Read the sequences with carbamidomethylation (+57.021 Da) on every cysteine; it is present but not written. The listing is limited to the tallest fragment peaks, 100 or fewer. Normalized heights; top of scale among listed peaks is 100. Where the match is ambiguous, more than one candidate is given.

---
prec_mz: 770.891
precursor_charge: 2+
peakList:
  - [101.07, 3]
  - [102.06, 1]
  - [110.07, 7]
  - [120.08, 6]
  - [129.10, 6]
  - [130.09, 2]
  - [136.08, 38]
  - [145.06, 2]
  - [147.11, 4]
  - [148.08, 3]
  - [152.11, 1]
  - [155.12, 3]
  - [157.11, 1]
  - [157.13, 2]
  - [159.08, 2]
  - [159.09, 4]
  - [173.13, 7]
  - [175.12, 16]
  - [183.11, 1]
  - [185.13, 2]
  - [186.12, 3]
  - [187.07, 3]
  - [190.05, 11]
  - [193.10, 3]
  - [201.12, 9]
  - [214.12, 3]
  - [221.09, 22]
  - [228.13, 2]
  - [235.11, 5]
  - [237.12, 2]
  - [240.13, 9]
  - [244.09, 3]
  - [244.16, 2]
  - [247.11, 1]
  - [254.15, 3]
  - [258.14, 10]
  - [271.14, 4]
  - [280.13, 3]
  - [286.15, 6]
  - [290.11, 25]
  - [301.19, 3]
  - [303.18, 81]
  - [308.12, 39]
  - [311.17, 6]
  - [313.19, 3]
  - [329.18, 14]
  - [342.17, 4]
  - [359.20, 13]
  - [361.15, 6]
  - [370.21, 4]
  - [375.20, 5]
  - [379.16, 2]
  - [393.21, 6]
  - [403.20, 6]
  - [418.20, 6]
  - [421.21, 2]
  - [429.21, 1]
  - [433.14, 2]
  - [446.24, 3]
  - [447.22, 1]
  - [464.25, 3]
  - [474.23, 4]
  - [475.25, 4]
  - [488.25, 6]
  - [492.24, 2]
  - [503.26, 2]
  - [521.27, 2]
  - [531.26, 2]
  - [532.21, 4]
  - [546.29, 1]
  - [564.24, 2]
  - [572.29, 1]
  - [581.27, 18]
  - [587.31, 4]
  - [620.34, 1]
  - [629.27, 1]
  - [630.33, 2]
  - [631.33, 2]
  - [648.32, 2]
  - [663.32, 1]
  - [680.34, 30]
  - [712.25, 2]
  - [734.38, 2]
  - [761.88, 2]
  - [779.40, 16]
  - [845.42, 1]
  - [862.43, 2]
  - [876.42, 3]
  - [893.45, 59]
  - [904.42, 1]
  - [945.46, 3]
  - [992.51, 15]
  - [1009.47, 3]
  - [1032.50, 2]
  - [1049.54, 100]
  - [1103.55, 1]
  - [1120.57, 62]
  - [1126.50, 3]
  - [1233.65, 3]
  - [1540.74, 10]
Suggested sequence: YGSLAGVNVVYDQR - almost certain
Chemical formula: C68H105N19O22
Theoretical neutral mass: 1539.7682 Da
Protein match: Transformer-2 protein homolog alpha (tra2a, Q7T2A0)
Location: 158-171
Protein's organism: Danio rerio
Observed mass: 1539.767 Da
Assigned peaks: y1 175.12; y2 303.18; y3 418.20; y4 581.27; y5 680.34; y6 779.40; y7 893.45; y7 2+ 447.22; y8 992.51; y9 1049.54; y10 1120.57; y11 1233.65; b2 221.09; b3 308.12; b4 421.21; b5 492.24; y1-H2O 157.11; y2-NH3 286.15; y4-NH3 564.24; y7-NH3 876.42; y8-NH3 2+ 488.25; y9-NH3 1032.50; y10-NH3 1103.55; b3-H2O 290.11; b4-H2O 403.20; b5-H2O 474.23; b6-H2O 531.26; b7-H2O 630.33; a2 193.10; a3 280.13; a4 393.21; a5 464.25; precursor-H2O 2+ 761.88; int(GS) 145.06; int(LA-CO) 157.13; int(SL-CO) 173.13; int(SL-H2O) 183.11; int(LA) 185.13; int(VN-CO) 186.12; int(SL) 201.12; int(VN) 214.12; int(AGV) 228.13; int(GSL-H2O) 240.13; int(DQ) 244.09; int(GSL) 258.14; int(GVN) 271.14; int(VNV) 313.19; int(GSLA) 329.18; int(AGVN) 342.17; int(GVNV) 370.21; immonium Q 101.07; immonium Y 136.08

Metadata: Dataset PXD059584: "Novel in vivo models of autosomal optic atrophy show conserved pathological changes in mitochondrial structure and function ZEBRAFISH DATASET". organism=Danio rerio. Experimental condition: material: larval heads. Protein cleavage by trypsin. Acquisition was done on Q Exactive. Fragment m/z values are singly charged equivalents where a charge could be assigned, and as recorded otherwise.